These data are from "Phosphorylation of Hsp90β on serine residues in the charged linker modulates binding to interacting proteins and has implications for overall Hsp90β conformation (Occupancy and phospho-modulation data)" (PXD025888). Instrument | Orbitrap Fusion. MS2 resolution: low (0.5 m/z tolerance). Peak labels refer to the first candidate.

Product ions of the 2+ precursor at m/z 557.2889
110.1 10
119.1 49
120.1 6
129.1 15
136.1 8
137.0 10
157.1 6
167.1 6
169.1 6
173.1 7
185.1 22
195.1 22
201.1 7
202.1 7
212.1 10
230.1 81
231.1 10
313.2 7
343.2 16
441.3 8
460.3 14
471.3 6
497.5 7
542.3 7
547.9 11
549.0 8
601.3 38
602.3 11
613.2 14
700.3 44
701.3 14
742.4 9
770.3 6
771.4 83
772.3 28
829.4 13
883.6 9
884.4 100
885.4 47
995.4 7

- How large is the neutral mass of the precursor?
  Evaluating 2 × (m/z − 1.00728) gives 1112.563 Da.

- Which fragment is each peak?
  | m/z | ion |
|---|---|
| 167.1 | y1-H2O |
| 185.1 | y1 |
| 202.1 | a2 |
| 212.1 | b2-H2O |
| 230.1 | b2 |
| 313.2 | y2 |
| 343.2 | b3 |
| 441.3 | y3 |
| 601.3 | y4 |
| 602.3 | y4 iso1 |
| 700.3 | y5 |
| 701.3 | y5 iso1 |
| 771.4 | y6 |
| 772.3 | y6 iso1 |
| 884.4 | y7 |
| 885.4 | y7 iso1 |
| 995.4 | y8-NH3 |

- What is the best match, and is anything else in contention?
  TQLAVC(+57.02)QQR(+10.01)
Match confidence: firm, 99%
Other candidates: -

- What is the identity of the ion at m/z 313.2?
  That peak, m/z 313.2, is y2: the last 2 residues (QR), charge 1+.

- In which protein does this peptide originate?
  Peptidyl-prolyl cis-trans isomerase FKBP4 (FKBP4, Q02790), residues 391 to 399.